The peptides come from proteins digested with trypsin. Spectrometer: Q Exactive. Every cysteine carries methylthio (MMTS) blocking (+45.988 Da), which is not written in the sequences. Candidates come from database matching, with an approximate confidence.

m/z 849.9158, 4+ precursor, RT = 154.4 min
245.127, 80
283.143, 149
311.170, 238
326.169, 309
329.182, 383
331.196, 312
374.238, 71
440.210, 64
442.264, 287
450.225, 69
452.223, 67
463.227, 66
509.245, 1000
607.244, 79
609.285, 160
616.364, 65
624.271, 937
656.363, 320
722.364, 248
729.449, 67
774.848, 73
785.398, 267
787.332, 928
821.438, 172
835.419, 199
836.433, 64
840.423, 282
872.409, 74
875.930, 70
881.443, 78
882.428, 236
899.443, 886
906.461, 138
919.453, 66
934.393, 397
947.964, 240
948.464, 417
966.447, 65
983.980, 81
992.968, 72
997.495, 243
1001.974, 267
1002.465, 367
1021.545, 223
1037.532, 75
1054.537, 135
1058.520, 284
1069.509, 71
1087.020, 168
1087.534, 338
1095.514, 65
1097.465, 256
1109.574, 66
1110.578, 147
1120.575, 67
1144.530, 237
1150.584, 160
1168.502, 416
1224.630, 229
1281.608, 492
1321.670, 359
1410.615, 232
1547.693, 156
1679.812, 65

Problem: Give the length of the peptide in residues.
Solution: Length: 30 residues.

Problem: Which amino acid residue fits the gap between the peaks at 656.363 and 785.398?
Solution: Observed 129.035, residue mass 129.043, matched to glutamate (E).

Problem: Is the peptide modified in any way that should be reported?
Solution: Yes, it carries deamidation on N26.

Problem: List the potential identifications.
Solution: KEELGVENPLDGIATSPVHEIAYFYN(+0.98)GYNR - 0.99

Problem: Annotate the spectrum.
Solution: 326.169 (internal PLD) | 440.210 (internal VENP) | 450.225 (b8^2) | 452.223 (y3) | 463.227 (internal PVHE) | 509.245 (y4) | 607.244 (y5-17) | 624.271 (y5) | 656.363 (b6) | 785.398 (b7) | 787.332 (y6) | 872.409 (y14^2) | 875.930 (b17^2) | 881.443 (b8-18) | 882.428 (b8-17) | 899.443 (b8) | 934.393 (y7) | 966.447 (y16^2) | 992.968 (y17-18^2) | 1001.974 (y17^2) | 1058.520 (b20^2) | 1087.020 (y19^2) | 1097.465 (y8) | 1109.574 (b10) | 1144.530 (y20^2) | 1150.584 (b22^2) | 1168.502 (y9) | 1281.608 (b12) | 1410.615 (y11) | 1547.693 (y12)

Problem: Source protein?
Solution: IML2-like protein YKR018C (YKR018C, P36114), residues 557 to 586.

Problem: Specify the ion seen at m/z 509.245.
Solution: m/z 509.245 = y4; the last 4 residues (GYNR), charge 1+.

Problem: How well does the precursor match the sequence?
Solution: The theoretical value, m/z 849.9150, yields a relative error of +0.9 ppm.